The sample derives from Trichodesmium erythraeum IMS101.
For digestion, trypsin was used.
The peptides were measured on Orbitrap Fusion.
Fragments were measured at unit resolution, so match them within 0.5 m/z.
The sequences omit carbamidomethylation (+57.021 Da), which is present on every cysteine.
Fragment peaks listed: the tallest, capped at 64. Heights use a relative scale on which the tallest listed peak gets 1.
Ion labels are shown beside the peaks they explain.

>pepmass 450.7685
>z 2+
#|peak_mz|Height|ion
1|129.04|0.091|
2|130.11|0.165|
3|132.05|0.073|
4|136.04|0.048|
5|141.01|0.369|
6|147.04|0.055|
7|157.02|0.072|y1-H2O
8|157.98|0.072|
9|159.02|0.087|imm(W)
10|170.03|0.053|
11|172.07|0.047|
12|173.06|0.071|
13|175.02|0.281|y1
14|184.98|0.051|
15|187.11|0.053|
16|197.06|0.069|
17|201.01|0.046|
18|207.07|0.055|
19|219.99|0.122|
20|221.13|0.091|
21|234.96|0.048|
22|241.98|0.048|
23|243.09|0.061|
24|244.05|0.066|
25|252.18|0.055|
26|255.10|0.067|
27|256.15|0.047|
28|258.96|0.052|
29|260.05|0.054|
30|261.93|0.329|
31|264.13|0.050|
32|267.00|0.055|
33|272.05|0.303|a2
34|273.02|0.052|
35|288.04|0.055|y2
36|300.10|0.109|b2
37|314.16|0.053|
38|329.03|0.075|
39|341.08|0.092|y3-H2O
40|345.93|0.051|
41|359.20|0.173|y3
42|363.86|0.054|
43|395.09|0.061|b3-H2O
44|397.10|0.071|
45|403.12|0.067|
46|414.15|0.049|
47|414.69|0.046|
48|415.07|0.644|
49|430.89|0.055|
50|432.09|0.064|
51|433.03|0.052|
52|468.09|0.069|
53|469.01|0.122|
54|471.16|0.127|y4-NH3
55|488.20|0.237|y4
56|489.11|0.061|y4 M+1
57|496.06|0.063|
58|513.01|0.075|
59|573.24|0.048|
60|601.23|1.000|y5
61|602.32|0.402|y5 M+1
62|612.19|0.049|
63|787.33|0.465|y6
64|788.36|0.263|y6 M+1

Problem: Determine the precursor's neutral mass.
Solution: 899.522 Da, which is the difference m/z − 1.00728 multiplied by 2.

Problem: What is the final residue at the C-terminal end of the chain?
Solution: That is arginine (R).

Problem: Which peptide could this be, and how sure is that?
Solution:
1. IWIEALR (99%)